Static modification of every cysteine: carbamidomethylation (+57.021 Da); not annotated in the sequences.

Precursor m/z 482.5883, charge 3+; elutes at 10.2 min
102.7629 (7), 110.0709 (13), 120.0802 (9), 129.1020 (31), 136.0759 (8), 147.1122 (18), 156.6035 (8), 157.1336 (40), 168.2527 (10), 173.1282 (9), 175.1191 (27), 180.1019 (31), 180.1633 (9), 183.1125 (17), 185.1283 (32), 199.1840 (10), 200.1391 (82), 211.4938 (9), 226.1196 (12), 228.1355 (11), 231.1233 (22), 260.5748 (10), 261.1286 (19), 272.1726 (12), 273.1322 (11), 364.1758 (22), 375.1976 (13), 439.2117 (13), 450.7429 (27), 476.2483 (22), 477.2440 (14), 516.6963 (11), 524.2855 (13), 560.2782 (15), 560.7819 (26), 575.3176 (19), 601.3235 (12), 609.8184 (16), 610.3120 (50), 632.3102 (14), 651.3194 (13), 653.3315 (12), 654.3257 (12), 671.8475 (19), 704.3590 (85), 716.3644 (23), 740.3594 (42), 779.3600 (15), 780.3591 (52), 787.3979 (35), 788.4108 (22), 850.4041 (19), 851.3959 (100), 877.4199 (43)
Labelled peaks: y1 (175.1191), y4 (524.2855), y5 (653.3315), y6 (740.3594), y7 (877.4199), y7++ (439.2117), y9++ (560.2782), y10++ (609.8184), b2 (228.1355), a2 (200.1391), immonium H (110.0709), immonium F (120.0802)
Best candidate: NLVNKHSETFTR (secure)
Formula: C62H100N20O20 | Intensity explained: 24% | Cleavages seen: 7 of 11 | From protein: COP9 signalosome complex subunit 3 (COPS3, Q9UNS2) | Position in protein: 277-288 | Species: Homo sapiens | Observed mass: 1444.743 Da | Residues the ladder does not order: N1-L2, N4-K5, T9-T11

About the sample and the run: The sample comes from Homo sapiens. The sample: strain: HEK293T; material: cell lysate immunoprecipitate; genotype: Flag-DCLK1 overexpression; extract: co-immunoprecipitation. Peptides were generated by digestion with trypsin. Fragmentation was carried out by HCD, with Q Exactive Plus as the instrument.